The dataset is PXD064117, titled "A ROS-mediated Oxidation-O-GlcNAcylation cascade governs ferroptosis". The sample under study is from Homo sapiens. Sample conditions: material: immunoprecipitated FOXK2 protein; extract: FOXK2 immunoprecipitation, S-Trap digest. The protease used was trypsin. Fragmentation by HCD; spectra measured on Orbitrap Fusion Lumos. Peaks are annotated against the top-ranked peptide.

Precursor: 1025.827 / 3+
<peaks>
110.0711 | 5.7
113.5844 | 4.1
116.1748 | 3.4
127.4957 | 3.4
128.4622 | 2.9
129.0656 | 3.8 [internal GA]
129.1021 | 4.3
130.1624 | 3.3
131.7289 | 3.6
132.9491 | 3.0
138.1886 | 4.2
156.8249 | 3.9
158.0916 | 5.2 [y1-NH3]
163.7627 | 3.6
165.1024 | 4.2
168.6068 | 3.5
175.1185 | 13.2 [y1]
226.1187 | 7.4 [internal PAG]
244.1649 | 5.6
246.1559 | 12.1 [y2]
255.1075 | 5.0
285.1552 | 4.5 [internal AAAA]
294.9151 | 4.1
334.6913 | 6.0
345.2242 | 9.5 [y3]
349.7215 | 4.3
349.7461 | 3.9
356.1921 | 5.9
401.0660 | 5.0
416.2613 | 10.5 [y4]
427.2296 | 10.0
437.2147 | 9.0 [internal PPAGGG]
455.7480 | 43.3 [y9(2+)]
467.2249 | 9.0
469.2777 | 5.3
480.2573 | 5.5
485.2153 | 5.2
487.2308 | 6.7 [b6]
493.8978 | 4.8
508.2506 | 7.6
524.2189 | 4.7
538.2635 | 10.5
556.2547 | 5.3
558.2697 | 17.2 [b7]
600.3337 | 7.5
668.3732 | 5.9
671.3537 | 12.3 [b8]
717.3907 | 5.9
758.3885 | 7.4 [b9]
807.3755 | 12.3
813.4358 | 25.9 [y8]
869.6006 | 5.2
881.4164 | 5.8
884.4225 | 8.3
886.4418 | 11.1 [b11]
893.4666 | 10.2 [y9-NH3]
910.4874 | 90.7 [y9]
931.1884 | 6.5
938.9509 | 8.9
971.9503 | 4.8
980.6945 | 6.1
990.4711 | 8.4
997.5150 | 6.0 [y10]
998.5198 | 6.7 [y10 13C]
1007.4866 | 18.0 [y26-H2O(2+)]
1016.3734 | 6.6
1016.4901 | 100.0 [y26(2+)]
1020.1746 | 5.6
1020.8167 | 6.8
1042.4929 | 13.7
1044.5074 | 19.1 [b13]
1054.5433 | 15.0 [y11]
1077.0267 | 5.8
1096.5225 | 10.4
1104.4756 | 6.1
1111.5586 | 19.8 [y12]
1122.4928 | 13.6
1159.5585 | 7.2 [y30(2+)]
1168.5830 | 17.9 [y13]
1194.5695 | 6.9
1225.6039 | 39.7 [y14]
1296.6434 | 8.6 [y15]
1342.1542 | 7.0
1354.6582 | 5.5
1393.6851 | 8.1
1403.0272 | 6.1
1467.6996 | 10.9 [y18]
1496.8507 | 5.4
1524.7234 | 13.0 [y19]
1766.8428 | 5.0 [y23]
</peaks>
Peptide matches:
1) MAAAAAALSGAGTPPAGGGAGGGGAGGGGSPPGGWAVAR, secure, 99%
Chemical formula: C129H203N43O43S; Theoretical neutral mass: 3074.4741 Da; Matched intensity: 62%; Cleavages seen: 21 of 38; Protein match: Forkhead box protein K2 (FOXK2, Q01167); Neutral mass: 3074.459 Da; Residues the ladder does not order: M1-A6, G10-A11, G12-T13, P14-A16, G17-A20, P32-W35